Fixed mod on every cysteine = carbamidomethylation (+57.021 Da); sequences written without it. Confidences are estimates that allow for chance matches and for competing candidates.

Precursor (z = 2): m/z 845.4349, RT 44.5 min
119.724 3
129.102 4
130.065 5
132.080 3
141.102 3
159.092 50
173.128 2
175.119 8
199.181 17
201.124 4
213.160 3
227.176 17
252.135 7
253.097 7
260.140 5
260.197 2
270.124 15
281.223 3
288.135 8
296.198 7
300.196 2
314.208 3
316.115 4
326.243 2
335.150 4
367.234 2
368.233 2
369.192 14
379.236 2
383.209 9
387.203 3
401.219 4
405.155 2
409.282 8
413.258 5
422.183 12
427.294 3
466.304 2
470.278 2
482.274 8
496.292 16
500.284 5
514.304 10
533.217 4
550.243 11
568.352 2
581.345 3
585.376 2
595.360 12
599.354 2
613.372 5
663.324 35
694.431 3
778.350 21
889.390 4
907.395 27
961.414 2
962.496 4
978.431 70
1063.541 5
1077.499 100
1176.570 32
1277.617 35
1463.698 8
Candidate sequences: {"LLWTVVAEDIQSCR": "99%"}
Matched intensity: 85% | Observed mass: 1688.855 Da
Matched peaks: y1 (175.119); y2 (335.150); y3 (422.183); y4 (550.243); y5 (663.324); y6 (778.350); y7 (907.395); y8 (978.431); y9 (1077.499); y10 (1176.570); y11 (1277.617); y12 (1463.698); b2 (227.176); b3 (413.258); b4 (514.304); b5 (613.372); y3-NH3 (405.155); y4-NH3 (533.217); y7-H2O (889.390); y8-NH3 (961.414); b4-H2O (496.292); b5-H2O (595.360); b6-H2O (694.431); a2 (199.181); a5 (585.376); int TV-CO (173.128); int TV (201.124); int WT-CO (260.140); int WT-H2O (270.124); int WT (288.135); int AED (316.115); int WTV-H2O (369.192); int LWT-H2O (383.209); int WTV (387.203); int LWT (401.219); int LWTV (500.284); immonium W (159.092)

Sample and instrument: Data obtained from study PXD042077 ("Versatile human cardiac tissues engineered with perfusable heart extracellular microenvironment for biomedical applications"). Sample species: Sus scrofa domesticus. Experimental condition: material: decellularized heart extracellular matrix hydrogel. Proteins were digested with trypsin. Acquisition: HCD on Q Exactive HF.